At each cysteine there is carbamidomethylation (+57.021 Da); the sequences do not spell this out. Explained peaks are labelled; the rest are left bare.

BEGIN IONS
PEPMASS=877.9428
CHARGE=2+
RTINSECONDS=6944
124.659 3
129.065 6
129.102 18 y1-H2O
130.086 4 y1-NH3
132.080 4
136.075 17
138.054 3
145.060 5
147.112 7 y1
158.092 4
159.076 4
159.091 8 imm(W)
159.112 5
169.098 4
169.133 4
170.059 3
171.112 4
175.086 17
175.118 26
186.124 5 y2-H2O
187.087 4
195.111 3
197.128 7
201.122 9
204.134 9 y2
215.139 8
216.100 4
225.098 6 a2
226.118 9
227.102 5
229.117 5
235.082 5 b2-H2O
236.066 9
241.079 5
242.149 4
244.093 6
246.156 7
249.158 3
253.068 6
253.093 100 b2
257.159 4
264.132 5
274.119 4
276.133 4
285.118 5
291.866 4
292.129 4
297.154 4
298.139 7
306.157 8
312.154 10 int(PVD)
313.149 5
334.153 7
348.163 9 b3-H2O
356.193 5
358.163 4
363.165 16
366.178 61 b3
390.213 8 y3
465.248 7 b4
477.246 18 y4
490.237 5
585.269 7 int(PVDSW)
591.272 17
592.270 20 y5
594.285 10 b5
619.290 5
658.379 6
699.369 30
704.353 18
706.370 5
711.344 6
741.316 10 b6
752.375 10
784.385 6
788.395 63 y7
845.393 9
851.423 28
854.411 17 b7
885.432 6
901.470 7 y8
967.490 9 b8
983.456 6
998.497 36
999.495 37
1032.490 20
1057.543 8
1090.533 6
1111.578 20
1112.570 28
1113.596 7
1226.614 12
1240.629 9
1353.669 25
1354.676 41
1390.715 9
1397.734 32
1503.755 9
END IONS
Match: DHLVEM[+15.9949]LLPVDSWGK
Estimated confidence: 99%
Modified residues: oxidation on M6
Elemental formula: C79H123N19O24S
Calculated mass: 1753.8709 Da
Matched intensity: 36%
Cleavages seen: 12 of 14
Protein: IgGFc-binding protein N-terminal domain-containing protein (MEDL_1194, A0A8S3PQQ0)
Protein's organism: Mytilus edulis

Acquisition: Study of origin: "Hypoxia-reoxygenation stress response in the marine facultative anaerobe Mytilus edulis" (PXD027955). The biological material was derived from Mytilus edulis. Sample details: material: digestive gland mitochondria; extract: phosphoprotein enrichment; treatment: normoxic control. The protease here was trypsin. The data come from Q Exactive.